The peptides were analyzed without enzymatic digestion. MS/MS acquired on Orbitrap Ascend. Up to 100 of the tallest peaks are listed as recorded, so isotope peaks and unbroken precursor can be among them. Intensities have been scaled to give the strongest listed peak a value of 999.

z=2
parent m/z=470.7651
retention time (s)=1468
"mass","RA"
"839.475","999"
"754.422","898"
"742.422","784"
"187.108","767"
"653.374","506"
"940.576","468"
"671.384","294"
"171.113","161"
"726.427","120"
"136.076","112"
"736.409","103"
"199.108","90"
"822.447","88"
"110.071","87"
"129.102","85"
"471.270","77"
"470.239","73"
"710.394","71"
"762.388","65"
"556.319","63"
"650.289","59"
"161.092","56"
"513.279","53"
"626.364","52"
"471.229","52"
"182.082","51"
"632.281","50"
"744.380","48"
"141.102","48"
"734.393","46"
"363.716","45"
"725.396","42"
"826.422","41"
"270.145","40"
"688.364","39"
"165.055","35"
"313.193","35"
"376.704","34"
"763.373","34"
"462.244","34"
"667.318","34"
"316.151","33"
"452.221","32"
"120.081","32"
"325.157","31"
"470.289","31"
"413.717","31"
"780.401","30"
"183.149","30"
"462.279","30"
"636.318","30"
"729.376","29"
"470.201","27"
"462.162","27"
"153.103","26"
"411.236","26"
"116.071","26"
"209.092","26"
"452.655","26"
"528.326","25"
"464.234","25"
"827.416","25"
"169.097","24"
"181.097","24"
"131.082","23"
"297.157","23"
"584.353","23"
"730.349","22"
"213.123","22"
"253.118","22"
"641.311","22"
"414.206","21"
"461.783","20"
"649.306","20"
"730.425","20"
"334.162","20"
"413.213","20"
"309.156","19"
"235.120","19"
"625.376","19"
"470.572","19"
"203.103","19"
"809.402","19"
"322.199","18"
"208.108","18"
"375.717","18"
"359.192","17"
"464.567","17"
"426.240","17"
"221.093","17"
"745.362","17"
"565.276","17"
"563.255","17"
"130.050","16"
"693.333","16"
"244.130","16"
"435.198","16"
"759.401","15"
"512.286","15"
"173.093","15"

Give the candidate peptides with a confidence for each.
TPASRIQPA - confident

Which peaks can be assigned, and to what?
187.108 (y2) | 584.353 (y5) | 671.384 (y6) | 742.422 (y7) | 839.475 (y8) | 199.108 (b2) | 270.145 (b3) | 513.279 (b5) | 626.364 (b6) | 754.422 (b7) | 426.240 (b8^2+) | 169.097 (y2-H2O) | 297.157 (y3-H2O) | 653.374 (y6-H2O) | 725.396 (y7-NH3) | 822.447 (y8-NH3) | 411.236 (y8-H2O^2+) | 181.097 (b2-H2O) | 736.409 (b7-H2O) | 171.113 (a2) | 726.427 (a7)

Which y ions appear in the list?
y2, y5, y6, y7 and y8.

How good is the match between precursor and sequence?
Since the calculated m/z is 470.7642, the error works out to +2.0 ppm.

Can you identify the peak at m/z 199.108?
That peak, m/z 199.108, is b2: the first 2 residues (TP), charge 1+.

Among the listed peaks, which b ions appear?
b2, b3, b5, b6, b7 and b8.